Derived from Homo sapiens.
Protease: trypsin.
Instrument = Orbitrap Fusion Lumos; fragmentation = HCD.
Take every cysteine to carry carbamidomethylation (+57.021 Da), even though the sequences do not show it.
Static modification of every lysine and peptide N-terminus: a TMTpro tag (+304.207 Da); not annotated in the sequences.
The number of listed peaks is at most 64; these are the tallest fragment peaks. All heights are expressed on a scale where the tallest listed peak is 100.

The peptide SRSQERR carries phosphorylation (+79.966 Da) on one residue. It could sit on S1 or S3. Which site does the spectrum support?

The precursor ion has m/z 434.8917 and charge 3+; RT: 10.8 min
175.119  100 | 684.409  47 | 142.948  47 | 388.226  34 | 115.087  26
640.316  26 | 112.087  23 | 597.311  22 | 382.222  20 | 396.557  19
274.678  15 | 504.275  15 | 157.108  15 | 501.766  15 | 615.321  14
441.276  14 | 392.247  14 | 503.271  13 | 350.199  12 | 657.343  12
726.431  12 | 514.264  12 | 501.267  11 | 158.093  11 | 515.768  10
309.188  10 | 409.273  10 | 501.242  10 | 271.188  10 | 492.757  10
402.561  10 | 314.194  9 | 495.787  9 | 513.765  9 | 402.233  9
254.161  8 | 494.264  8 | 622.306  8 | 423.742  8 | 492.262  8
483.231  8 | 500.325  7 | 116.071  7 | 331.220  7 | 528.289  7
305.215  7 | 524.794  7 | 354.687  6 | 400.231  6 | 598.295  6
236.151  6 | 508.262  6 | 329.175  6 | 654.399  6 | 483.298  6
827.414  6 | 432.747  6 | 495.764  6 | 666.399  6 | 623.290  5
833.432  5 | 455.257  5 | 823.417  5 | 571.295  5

The modification is located at S3, i.e. SRS[Phospho]QERR. The ion evidence from b2++ at 274.678 and b1+ at 392.247 matches a modified S3 and not a modification on S1.

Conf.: 0.99
Labelled peaks: 175.12 [y1+] | 112.09 [Imm-R-NH3] | 274.68 [b2++] | 157.11 [y1-H2O+] | 392.25 [b1+] | 657.34 [y5-H3PO4+] | 158.09 [y1-NH3+] | 309.19 [b3-H3PO4++] | 314.19 [y2-NH3+] | 402.23 [prec-H3PO4+++] | 331.22 [y2+] | 305.22 [cleaved tag] | 329.18 [y5-H3PO4++] | 571.30 [y4-NH3+]